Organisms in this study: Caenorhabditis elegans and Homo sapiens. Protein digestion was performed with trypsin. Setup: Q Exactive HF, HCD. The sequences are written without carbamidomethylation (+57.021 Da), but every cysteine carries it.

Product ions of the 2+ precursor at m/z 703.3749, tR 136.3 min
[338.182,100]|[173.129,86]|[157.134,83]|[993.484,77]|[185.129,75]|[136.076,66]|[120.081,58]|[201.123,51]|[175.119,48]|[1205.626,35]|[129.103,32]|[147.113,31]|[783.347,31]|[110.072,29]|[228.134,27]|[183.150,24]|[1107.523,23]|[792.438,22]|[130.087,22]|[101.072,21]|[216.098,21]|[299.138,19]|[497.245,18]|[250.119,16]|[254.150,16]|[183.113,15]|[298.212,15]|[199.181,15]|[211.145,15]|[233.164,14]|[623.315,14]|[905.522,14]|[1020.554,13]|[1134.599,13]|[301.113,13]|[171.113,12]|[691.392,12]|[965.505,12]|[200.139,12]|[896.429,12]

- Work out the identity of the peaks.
  - 175.119: y1
- 691.392: y5
- 792.438: y6
- 905.522: y7
- 1020.554: y8
- 1134.599: y9
- 1205.626: y10
- 201.123: b2
- 183.113: b2-H2O
- 254.150: b3-H2O
- 173.129: a2
- 301.113: internal AND
- 101.072: imm. Q
- 120.081: imm. F

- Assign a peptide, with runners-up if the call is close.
  TVANDLTQFLQR
ID confidence: confident
Probably co-isolated: AILNPLCAVDYR, charge 2, m/z 702.87; its peaks: b2 185.129, b3 298.212, y2 338.182, y5 623.315, y6 783.347, y7 896.429, y8 993.484, y9 1107.523